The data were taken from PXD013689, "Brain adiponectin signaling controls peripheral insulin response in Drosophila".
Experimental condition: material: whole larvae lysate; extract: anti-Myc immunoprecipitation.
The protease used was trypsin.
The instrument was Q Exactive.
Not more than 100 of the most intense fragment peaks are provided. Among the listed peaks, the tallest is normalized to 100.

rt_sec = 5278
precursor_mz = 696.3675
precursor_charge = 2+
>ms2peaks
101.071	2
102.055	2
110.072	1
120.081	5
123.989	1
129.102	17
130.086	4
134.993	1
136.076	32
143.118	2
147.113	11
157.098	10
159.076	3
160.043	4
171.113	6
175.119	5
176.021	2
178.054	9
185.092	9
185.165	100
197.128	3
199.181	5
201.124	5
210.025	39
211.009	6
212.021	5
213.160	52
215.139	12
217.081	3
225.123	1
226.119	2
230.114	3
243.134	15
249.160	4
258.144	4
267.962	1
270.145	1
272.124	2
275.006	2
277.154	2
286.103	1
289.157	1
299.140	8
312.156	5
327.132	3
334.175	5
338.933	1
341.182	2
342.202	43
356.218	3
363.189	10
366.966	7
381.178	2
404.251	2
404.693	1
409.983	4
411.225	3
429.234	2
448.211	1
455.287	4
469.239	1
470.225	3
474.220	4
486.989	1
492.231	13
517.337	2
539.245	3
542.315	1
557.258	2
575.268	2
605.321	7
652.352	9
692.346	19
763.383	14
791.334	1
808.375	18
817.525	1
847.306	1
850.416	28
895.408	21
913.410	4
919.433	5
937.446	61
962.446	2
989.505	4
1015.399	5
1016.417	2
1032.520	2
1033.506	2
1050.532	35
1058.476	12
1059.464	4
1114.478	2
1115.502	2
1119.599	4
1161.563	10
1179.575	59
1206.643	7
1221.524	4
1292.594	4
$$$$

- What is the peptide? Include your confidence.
  VIELSSASIESEK
Reliability: firm

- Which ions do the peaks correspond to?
  a(2) (185.165); y(9) (937.446); y(11) (1179.575); b(2) (213.160); b(3) (342.202); y(10) (1050.532); y(8) (850.416); y(6) (692.346); y(1)-H2O (129.102); internal IE (243.134); y(7) (763.383); y(4) (492.231); internal IE-CO (215.139); y(1) (147.113); y(3) (363.189); y(11)-H2O (1161.563); y(9)-H2O (919.433); internal LS (201.124); y(1)-NH3 (130.086); b(4) (455.287); y(2)-H2O (258.144); y(4)-H2O (474.220); internal IEL (356.218); internal SA (159.076); internal ES (217.081); imm E (102.055); y(10)-NH3 (1033.506); y(10)-H2O (1032.520); internal IE-H2O (225.123); b(5) (542.315)

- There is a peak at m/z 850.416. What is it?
  For m/z 850.416, the assignment is y(8): the last 8 residues (SASIESEK), charge 1+.